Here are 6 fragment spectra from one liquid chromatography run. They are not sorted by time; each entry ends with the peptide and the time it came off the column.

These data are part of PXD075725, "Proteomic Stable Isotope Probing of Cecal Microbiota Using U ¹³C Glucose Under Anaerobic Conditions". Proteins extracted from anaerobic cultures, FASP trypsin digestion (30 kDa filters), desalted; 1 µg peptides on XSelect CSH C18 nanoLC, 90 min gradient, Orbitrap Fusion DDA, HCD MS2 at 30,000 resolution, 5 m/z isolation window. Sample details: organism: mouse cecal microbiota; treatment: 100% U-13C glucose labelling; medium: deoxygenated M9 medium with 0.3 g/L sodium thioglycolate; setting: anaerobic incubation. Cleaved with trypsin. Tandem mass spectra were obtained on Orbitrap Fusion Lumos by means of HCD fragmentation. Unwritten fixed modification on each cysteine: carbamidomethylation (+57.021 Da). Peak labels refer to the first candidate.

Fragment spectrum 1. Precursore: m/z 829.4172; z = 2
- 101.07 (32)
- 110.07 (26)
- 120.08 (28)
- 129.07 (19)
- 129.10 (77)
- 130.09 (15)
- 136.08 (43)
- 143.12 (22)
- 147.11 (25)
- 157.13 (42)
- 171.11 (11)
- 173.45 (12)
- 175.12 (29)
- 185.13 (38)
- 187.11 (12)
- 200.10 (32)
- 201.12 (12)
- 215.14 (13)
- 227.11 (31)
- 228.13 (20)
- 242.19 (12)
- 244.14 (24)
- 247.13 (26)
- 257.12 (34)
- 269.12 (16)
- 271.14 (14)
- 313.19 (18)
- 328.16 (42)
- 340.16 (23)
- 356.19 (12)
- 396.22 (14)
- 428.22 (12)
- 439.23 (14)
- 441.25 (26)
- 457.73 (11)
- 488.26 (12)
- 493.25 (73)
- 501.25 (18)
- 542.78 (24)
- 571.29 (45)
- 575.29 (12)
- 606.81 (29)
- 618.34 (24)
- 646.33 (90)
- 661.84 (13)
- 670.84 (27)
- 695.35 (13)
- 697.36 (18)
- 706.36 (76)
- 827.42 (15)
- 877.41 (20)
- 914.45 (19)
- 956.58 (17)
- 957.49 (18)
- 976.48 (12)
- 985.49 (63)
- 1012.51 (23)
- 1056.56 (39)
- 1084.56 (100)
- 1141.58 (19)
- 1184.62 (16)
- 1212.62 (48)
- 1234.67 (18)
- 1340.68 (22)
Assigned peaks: b11 1084.56 | b6 646.33 | b15²⁺ 706.36 | b10²⁺ 493.25 | b10 985.49 | b13 1212.62 | b12²⁺ 571.29 | int GAQA 328.16 | int AL-CO 157.13 | a11 1056.56 | int AL 185.13 | int GAQ 257.12 | int AQ 200.10 | imm. Q 101.07 | b2-NH3 227.11 | b13²⁺ 606.81 | imm. F 120.08 | b14²⁺ 670.84 | y2 247.13 | b11²⁺ 542.78 | a6 618.34 | b2 244.14 | y11 1012.51 | int APGN 340.16 | b14 1340.68 | int AV-CO 143.12 | int AVG 228.13 | b9 914.45 | int GA 129.07 | b12 1141.58 | b15-H2O²⁺ 697.36 | a10 957.49 | int QAL 313.19 | a13 1184.62 | int PGN 269.12 | int PGNAV 439.23 | int AQA 271.14 | b14-H2O²⁺ 661.84 | b5 575.29 | int VGAQ 356.19 | b4 488.26 | y4-H2O 428.22 | int AV 171.11 | b9²⁺ 457.73
Best candidate: SRPFSAPGNAVGAQALD
Estimated confidence: 0.99
tR = 35.9 min

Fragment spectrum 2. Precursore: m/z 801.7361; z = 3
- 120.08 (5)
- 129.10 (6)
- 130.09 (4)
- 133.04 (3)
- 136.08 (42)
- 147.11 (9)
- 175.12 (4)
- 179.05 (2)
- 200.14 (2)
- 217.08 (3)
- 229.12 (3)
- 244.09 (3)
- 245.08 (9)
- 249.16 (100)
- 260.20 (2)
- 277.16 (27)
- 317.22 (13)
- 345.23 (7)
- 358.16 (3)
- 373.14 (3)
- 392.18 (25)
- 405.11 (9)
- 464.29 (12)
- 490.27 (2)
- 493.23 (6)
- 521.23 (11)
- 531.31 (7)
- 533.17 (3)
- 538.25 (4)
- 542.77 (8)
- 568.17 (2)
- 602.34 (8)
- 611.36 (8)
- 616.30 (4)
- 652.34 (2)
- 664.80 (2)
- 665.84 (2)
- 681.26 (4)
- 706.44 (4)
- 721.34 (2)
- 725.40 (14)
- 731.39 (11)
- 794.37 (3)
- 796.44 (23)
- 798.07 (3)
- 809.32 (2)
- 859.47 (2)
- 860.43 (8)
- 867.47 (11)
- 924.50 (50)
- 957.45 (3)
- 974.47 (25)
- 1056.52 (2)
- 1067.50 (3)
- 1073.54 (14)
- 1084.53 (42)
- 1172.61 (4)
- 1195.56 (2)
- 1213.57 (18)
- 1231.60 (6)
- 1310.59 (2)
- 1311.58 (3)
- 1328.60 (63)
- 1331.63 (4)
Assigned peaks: y8 974.47 | y9 1073.54 | y6 731.39 | y7 860.43 | y5 602.34 | y4 531.31 | y3 345.23 | b11 1231.60 | imm. F 120.08 | y1 175.12 | y10 1172.61 | b11²⁺ 616.30 | int N[Deamidated]GA 244.09 | y8-NH3 957.45 | int NEE 373.14 | b7 859.47 | b4 490.27 | y9-NH3 1056.52 | b12²⁺ 665.84
Best candidate: FKDVLQQN[Deamidated]GAEVVNEEAWGLR
Estimated confidence: 0.90
tR = 64.5 min

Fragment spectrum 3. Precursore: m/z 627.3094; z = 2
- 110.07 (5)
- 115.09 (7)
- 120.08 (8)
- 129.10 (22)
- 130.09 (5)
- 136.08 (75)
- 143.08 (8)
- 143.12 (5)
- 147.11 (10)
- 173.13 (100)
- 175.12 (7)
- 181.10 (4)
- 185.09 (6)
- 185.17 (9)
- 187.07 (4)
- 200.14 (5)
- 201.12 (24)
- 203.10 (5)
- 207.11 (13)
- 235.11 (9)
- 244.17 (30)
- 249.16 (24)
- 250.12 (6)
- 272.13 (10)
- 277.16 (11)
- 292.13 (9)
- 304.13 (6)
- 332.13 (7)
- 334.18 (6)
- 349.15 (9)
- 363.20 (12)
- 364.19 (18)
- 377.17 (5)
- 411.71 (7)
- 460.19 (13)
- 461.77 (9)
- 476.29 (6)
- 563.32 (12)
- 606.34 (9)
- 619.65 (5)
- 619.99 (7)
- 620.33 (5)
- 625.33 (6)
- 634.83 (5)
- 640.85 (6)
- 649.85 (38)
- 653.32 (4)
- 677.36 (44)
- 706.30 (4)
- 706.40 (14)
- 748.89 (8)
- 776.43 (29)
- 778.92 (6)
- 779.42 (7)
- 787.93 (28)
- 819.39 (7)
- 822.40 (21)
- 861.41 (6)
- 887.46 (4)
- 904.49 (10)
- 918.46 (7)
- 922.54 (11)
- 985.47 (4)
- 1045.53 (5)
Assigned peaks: imm. Y 136.08 | y6 677.36 | y7 776.43 | b4-H2O 460.19 | y5 563.32 | y3 363.20 | y8 904.49 | int GYQ 349.15 | y1 175.12 | b3-H2O 332.13 | y4 476.29 | b2 187.07 | y8-NH3 887.46
Best candidate: EGYQVNSLSTR
Estimated confidence: 0.99
tR = 19.2 min

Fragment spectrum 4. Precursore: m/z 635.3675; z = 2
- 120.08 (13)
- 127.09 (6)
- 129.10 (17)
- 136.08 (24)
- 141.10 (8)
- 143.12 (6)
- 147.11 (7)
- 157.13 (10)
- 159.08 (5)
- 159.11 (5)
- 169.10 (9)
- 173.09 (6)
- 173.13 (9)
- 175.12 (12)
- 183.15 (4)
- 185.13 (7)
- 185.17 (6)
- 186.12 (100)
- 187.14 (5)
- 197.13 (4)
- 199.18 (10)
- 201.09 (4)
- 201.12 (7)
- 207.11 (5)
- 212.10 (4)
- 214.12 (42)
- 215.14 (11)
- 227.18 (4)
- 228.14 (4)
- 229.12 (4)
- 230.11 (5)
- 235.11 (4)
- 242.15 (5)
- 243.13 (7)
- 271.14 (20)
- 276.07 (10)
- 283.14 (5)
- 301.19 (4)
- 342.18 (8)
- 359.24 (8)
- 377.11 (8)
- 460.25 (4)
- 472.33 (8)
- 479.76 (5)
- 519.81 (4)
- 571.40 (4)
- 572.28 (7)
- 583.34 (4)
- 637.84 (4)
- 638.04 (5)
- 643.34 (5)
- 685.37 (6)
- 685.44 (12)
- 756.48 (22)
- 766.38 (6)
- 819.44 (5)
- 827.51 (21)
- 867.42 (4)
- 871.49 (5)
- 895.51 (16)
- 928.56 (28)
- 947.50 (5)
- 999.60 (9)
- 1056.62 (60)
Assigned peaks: a2 186.12 | y11 1056.62 | b2 214.12 | y9 928.56 | y7 756.48 | y8 827.51 | b3 271.14 | y6 685.44 | y1 175.12 | int IA-CO 157.13 | y10 999.60 | y4 472.33 | b4 342.18 | y3 359.24 | int IA 185.13 | int AT 173.09 | int GAT 230.11 | y5 571.40 | int GAT-H2O 212.10 | y11-H2O²⁺ 519.81 | int VGA 228.14
Best candidate: NVGATAANVIALR
Estimated confidence: 0.99
tR = 40.0 min

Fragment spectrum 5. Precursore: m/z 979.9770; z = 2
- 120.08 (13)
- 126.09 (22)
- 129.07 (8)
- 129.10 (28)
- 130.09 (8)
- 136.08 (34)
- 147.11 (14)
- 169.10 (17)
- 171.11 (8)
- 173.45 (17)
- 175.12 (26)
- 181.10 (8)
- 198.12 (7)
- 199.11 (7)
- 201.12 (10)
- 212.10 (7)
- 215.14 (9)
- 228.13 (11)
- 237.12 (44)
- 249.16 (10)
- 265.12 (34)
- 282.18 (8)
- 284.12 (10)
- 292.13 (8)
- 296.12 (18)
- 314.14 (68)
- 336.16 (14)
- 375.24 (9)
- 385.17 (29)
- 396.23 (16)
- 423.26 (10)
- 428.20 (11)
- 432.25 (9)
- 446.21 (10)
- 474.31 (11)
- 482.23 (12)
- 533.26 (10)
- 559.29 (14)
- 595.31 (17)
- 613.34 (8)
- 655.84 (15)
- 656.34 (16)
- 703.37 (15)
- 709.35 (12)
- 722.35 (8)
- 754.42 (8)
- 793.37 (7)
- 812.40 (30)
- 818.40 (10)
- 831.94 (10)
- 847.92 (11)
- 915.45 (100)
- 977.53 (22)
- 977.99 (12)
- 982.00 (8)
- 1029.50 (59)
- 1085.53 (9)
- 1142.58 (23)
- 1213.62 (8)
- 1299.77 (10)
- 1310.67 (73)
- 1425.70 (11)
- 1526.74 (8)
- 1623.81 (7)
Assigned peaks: y8 915.45 | y12 1310.67 | int PTD 314.14 | y9 1029.50 | a2 237.12 | imm. Y 136.08 | b2 265.12 | y15²⁺ 812.40 | int APTD 385.17 | y1 175.12 | y10 1142.58 | int PTD-H2O 296.12 | int AP 169.10 | int PTDPAL 595.31 | int PALN 396.23 | y12²⁺+i 656.34 | y6 703.37 | y12²⁺ 655.84 | b3 336.16 | int PTDPA 482.23 | y4 474.31 | y13 1425.70 | int LN 228.13 | y16²⁺ 847.92 | y7 818.40 | int DPA 284.12 | int VT 201.12 | y3 375.24 | int PT-CO 171.11 | int PT-H2O 181.10 | y11 1213.62 | y14 1526.74 | int PAL 282.18 | int NP 212.10 | y15 1623.81 | int PT 199.11
Best candidate: TYAPTDPALNPDNDVTVR
Estimated confidence: 0.99
tR = 42.2 min

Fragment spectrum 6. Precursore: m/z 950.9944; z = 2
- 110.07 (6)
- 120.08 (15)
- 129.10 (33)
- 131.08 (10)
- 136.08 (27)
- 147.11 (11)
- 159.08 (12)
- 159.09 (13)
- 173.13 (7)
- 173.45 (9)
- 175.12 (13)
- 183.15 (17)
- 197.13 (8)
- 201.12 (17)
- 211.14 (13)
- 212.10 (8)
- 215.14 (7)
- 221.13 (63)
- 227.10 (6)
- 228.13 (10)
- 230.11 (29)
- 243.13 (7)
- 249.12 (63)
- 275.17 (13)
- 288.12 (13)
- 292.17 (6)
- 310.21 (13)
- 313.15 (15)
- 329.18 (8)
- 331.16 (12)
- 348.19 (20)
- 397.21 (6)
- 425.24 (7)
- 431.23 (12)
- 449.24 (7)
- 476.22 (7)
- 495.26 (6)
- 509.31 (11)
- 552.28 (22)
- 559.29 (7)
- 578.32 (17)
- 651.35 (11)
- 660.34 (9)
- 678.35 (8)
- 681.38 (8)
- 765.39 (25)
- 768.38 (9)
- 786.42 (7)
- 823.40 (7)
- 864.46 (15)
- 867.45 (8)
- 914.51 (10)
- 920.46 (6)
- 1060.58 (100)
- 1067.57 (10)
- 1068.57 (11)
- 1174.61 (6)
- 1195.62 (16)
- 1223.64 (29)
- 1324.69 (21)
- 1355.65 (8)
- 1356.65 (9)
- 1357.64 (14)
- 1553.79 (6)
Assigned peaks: y10 1060.58 | b2 249.12 | a2 221.13 | y11 1223.64 | int TQ 230.11 | imm. Y 136.08 | y7 765.39 | y5 552.28 | y12 1324.69 | b3 348.19 | int VT 201.12 | imm. F 120.08 | y8 864.46 | int TQT-H2O 313.15 | y2 275.17 | b4-H2O 431.23 | int TQT 331.16 | y6 651.35 | int PVVNV 509.31 | b6-H2O 660.34 | int TQ-H2O 212.10 | int VTQ 329.18 | int PV 197.13 | b6 678.35 | b4 449.24 | int VT-CO 173.13 | b5-H2O 559.29 | b7-H2O 823.40 | y14 1553.79 | int YK 292.17 | y4 495.26
Best candidate: TFVTQTYPVVNVGGYKQ
Estimated confidence: 0.99
tR = 51.9 min